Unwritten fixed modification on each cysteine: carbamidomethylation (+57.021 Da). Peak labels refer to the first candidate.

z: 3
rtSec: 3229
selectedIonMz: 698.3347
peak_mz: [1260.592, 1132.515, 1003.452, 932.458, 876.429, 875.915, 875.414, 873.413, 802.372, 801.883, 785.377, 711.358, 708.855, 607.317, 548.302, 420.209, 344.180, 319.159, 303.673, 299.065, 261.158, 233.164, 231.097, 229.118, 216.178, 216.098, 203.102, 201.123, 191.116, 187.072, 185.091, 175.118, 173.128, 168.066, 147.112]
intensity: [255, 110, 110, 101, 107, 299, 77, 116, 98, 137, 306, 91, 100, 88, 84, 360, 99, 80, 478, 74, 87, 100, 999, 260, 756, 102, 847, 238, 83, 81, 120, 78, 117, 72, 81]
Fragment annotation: {"y1+": 147.112, "y3+": 319.159, "y4+": 420.209, "y5+": 548.302, "y6+": 711.358, "y9+": 1132.515, "y10+": 1260.592, "y12++": 708.855, "y14++": 801.883, "y15++": 875.414, "b2+": 231.097, "b3+": 344.180, "a2+": 203.102, "int. AD": 187.072, "int. LF-CO": 233.164, "int. LF": 261.158}
Plausible peptides: {"TELFADGVKEYEYKTGDK": "90%"}
Calculated monoisotopic mass: 2092.0001 Da | Precursor mass error: -8.5 ppm | Backbone bonds with an ion: 11 of 17 | Protein's organism: Streptococcus mutans | Neutral mass: 2091.982 Da

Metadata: The biological source of the sample is Streptococcus mutans serotype C. Conditions of this sample: material: cytoplasmic membrane; medium: Terleckyj defined medium; genotype: wild type. Proteins were digested with trypsin. Mass spectrometer: Q Exactive HF.